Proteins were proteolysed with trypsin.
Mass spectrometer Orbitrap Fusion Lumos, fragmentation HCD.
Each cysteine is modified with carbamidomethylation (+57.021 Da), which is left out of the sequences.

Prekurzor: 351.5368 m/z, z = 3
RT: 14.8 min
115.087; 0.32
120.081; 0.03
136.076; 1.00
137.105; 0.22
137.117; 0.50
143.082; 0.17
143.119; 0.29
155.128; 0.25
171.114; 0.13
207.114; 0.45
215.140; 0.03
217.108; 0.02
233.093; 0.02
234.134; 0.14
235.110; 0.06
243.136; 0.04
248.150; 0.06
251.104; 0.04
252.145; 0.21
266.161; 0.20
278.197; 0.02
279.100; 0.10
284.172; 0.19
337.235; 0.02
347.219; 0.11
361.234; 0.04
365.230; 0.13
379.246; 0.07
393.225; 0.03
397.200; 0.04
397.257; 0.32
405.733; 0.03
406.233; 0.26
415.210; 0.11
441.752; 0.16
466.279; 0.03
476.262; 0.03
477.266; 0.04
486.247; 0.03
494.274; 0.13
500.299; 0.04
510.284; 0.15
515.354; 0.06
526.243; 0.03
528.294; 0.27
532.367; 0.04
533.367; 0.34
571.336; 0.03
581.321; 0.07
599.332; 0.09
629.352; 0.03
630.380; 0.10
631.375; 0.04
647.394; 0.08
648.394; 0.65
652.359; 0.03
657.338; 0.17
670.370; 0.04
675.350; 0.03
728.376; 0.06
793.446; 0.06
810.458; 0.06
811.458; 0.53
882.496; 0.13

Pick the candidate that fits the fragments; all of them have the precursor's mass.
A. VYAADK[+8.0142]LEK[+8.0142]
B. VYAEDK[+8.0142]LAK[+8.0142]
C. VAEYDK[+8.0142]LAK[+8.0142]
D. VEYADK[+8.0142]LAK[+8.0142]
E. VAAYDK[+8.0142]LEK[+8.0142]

(E)
Matched b and y ions: 6 for A, 2 for B, 5 for C, 2 for D and 11 for E.

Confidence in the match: firm, 99%
Annotated peaks:
155.128	y1
284.172	y2
397.257	y3
533.367	y4
648.394	y5
811.458	y6
406.233	y6++
882.496	y7
441.752	y7++
477.266	y8++
171.114	b2
137.117	y1-H2O
266.161	y2-H2O
379.246	y3-H2O
515.354	y4-H2O
630.380	y5-H2O
793.446	y6-H2O
143.119	a2
115.087	internal-AA-CO
143.082	internal-AA
207.114	internal-AY-CO
215.140	internal-LE-CO
235.110	internal-AY
243.136	internal-LE
251.104	internal-YD-CO
252.145	internal-DK[+8.0142]
279.100	internal-YD
365.230	internal-DK[+8.0142]L
415.210	internal-YDK[+8.0142]
486.247	internal-AYDK[+8.0142]
494.274	internal-DK[+8.0142]LE
528.294	internal-YDK[+8.0142]L
136.076	immonium Y